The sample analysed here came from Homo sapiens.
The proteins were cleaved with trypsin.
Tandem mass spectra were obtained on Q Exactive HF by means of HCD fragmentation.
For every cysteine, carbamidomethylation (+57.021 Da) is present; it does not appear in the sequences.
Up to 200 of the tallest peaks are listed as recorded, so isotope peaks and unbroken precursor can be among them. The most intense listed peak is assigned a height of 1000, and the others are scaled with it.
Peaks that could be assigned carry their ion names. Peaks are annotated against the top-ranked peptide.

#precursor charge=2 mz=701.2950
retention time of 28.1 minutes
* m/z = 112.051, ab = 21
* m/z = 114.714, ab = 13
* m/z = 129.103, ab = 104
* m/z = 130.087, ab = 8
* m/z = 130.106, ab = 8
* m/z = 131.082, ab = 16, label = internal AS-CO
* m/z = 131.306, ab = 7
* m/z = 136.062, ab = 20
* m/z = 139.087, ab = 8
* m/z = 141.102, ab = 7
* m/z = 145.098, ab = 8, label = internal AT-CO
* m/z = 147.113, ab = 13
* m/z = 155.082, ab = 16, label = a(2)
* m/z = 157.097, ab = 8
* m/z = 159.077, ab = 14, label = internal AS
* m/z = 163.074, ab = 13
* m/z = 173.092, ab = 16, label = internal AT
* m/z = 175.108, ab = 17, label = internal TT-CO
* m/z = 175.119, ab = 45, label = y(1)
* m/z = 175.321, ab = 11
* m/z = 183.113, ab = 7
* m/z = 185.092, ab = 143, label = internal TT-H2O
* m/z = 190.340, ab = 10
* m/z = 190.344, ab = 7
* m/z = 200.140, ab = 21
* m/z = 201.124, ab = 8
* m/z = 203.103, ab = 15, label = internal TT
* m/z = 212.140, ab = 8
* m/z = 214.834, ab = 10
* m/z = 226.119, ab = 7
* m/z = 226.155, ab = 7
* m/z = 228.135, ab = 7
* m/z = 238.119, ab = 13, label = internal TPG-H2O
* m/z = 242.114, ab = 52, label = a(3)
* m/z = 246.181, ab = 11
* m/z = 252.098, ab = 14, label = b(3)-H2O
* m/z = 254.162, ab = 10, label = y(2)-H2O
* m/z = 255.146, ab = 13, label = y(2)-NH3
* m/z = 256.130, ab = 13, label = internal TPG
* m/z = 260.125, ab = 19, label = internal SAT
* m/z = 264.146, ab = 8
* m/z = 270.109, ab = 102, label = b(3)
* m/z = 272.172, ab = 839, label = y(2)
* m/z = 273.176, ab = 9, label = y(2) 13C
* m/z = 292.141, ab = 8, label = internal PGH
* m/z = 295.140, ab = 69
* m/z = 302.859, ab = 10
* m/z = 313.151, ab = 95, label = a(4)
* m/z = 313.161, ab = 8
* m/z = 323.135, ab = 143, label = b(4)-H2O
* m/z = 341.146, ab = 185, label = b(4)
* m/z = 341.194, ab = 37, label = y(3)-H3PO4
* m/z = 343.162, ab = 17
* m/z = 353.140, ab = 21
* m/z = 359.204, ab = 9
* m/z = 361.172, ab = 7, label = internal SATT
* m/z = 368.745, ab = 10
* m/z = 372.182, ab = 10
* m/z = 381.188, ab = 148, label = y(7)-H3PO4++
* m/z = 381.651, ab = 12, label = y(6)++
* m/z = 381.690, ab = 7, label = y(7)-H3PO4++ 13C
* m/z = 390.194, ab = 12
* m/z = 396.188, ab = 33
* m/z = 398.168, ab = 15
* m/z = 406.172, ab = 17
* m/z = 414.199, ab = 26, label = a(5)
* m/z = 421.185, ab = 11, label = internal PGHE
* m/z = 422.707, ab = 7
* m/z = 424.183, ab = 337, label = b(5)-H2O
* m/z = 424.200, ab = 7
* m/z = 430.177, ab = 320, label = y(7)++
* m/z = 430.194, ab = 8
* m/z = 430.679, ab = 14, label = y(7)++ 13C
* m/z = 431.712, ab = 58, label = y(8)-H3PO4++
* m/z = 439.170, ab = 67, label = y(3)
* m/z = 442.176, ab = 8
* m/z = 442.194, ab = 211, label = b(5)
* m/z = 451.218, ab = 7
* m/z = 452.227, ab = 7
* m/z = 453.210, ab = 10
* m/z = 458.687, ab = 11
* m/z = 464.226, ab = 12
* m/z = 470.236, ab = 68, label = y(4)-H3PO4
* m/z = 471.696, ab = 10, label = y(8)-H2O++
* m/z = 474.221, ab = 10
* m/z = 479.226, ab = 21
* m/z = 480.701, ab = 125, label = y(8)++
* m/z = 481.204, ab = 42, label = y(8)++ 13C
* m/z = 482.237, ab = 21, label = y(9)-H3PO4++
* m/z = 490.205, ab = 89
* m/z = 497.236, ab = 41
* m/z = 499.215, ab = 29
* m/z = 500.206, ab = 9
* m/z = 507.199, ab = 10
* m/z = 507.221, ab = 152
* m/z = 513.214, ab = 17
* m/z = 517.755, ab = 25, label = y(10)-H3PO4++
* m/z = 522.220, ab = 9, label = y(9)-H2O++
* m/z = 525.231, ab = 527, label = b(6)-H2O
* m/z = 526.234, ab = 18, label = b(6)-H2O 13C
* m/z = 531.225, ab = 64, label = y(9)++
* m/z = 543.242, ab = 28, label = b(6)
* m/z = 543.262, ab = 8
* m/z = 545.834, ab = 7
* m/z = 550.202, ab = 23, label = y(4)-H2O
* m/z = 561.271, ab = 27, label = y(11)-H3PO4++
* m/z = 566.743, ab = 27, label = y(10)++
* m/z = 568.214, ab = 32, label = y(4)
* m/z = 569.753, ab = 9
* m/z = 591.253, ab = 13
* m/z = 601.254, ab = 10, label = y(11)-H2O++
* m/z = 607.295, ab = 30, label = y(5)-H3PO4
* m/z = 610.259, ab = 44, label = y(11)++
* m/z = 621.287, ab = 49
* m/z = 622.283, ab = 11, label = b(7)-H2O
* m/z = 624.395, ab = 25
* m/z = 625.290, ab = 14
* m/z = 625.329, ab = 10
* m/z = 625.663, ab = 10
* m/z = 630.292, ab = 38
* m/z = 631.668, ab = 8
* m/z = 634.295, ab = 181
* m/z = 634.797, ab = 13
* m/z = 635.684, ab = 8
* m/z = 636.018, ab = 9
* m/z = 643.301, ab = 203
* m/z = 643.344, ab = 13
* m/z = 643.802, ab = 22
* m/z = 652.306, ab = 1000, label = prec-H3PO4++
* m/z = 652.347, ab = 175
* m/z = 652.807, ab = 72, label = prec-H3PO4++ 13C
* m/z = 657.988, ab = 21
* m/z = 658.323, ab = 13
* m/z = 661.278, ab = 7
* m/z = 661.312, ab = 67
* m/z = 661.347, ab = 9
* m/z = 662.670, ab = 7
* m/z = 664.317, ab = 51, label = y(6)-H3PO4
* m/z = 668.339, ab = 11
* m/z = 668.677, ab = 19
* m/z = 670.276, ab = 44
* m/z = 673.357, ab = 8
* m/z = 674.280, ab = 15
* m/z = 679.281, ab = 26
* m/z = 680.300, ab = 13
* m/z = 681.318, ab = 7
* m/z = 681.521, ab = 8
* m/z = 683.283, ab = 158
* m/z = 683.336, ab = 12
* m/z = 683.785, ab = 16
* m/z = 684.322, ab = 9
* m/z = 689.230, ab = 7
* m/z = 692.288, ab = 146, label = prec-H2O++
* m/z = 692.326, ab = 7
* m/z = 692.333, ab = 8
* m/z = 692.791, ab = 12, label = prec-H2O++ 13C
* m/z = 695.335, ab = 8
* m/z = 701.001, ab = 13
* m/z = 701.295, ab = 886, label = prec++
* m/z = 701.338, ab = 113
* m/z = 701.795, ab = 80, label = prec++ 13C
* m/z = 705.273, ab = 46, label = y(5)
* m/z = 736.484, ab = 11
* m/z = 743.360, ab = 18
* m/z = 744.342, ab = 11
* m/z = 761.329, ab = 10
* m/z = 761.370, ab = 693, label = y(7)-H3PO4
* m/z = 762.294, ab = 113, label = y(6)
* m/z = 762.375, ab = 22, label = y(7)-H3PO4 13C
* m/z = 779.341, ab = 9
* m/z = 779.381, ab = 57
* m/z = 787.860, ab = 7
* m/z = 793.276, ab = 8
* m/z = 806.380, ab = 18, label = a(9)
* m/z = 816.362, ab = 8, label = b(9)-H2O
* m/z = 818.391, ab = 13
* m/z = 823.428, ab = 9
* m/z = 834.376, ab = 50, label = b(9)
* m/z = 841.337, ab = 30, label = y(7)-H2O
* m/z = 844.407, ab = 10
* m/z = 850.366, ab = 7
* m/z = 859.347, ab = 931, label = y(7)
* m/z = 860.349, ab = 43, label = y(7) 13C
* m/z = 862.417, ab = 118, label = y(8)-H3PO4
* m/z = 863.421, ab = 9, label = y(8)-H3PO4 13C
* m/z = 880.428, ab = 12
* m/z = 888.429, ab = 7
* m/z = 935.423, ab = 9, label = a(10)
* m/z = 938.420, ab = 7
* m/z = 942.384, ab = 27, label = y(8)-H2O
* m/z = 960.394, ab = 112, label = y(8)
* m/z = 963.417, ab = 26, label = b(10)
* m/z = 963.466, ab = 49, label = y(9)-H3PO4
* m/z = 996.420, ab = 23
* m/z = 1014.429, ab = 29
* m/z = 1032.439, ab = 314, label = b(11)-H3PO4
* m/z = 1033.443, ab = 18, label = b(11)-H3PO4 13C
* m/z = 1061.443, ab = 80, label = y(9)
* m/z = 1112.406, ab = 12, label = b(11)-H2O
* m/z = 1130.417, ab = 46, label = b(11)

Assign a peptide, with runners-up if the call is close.
[-17.0265]-QASATTPGHES[+79.9663]PR 99%